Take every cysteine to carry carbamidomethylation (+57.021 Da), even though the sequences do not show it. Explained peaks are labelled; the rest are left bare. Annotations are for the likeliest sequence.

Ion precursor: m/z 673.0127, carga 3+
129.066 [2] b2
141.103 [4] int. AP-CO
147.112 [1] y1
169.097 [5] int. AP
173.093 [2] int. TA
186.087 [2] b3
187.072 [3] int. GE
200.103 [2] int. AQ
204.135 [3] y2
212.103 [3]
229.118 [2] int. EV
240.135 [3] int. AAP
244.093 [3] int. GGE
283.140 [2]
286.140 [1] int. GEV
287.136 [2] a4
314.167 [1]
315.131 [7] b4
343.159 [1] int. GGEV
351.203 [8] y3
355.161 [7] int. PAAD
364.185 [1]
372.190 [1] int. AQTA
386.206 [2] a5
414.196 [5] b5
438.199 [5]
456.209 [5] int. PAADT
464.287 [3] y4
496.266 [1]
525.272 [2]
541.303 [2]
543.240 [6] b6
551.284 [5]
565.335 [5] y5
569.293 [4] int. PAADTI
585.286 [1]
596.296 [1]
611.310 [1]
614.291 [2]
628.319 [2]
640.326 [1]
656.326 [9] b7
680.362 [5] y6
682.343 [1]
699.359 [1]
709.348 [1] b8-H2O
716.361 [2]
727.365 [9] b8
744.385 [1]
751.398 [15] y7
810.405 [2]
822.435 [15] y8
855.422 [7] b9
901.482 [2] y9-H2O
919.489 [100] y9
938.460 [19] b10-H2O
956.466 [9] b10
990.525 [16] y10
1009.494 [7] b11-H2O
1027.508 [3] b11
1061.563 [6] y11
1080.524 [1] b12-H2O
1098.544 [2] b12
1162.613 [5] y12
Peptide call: AGGEVELAQTAAPAADTIFGK (confidence 0.99)
Modifications: none
Formula: C88H141N23O31
Monoisotopic mass: 2016.0164 Da
Precursor mass error: -0.1 ppm
Intensity explained: 89%
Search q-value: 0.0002
Stretches of unproven order: A1-G2

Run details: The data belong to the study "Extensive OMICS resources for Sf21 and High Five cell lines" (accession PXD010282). The study covers Spodoptera frugiperda and Trichoplusia ni. Conditions of this sample: strain: High Five; material: cells; extract: tryptic peptides, high pH reversed-phase prefractionated; method: MaxQuant Andromeda peak list, HCD FTMS. Digest: trypsin. Note that fragments of known charge are reported as if singly charged.